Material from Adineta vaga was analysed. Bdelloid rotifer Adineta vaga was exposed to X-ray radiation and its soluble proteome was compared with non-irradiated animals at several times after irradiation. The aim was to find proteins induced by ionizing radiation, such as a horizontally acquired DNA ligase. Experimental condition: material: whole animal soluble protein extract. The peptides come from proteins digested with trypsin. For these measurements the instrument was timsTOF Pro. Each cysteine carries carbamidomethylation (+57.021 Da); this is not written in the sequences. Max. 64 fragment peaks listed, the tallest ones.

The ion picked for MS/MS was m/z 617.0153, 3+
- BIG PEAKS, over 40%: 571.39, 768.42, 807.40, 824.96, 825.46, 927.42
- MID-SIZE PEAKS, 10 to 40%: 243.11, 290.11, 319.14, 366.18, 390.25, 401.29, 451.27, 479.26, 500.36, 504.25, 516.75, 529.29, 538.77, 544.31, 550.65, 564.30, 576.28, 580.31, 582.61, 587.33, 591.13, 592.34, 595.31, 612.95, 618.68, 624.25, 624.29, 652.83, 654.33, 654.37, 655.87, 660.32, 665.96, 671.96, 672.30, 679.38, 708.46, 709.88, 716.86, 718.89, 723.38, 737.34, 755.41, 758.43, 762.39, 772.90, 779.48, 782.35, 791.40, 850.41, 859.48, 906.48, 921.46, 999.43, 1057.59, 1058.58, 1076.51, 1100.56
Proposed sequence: TVLVEHIYDAHALVLR (99%)
Mods: none
Elemental formula: C85H137N23O23
Calculated mass: 1848.0258 Da
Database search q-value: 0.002
Measured neutral mass: 1848.024 Da
Stretches of unproven order: T1-V2, Y8-D9, L13-R16
Peaks accounted for: 500.36 -> y_4; 571.39 -> y_5; 708.46 -> y_6; 779.48 -> y_7; 390.25 -> y_7++; 1057.59 -> y_9; 529.29 -> y_9++; 654.37 -> y_11++; 718.89 -> y_12++; 768.42 -> y_13++; 824.96 -> y_14++; 679.38 -> b_6; 709.88 -> y_12-H2O++; 366.18 -> int(VEH); 479.26 -> int(LVEH); 825.46 -> y_14++ M+1